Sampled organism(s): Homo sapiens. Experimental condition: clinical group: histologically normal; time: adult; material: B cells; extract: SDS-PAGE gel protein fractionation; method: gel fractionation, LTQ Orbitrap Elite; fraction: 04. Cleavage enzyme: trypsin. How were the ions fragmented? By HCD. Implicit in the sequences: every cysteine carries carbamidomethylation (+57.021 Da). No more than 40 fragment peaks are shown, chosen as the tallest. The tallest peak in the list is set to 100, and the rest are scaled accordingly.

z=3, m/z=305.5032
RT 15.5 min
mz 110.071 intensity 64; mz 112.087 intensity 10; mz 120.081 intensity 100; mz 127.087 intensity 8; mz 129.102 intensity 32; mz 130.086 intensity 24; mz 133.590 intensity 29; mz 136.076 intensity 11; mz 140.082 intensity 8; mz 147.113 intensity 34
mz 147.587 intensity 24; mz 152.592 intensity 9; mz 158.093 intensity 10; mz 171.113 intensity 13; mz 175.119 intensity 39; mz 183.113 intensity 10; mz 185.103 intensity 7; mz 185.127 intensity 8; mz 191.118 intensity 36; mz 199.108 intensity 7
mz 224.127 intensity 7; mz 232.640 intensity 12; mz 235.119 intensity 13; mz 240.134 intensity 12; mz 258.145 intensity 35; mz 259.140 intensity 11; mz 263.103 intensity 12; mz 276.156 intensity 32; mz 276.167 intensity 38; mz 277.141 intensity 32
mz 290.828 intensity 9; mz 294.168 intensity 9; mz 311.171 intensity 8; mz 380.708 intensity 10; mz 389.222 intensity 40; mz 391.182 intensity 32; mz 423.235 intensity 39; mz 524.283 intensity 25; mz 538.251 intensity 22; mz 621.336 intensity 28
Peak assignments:
imm. H	110.071
imm. R-17	112.087
imm. F	120.081
b2^2+	147.587
y1-17	158.093
PT-28 internal	171.113
y1	175.119
PT internal	199.108
y2-17	259.140
b2-18	276.156
y2	276.167
b2-17	277.141
b2	294.168
y5^2+	311.171
y6-17^2+	380.708
y6^2+	389.222
y3	423.235
y4	524.283
y5	621.336
Call: HRPTFTR [secure]
Chemical formula: C40H63N15O10 | Calculated mass: 913.4882 Da | Mass error: -0.5 ppm | Matched intensity: 59% | Protein's organism: Homo sapiens | Precursor neutral mass: 913.488 Da | Order not fixed by the main ion series: none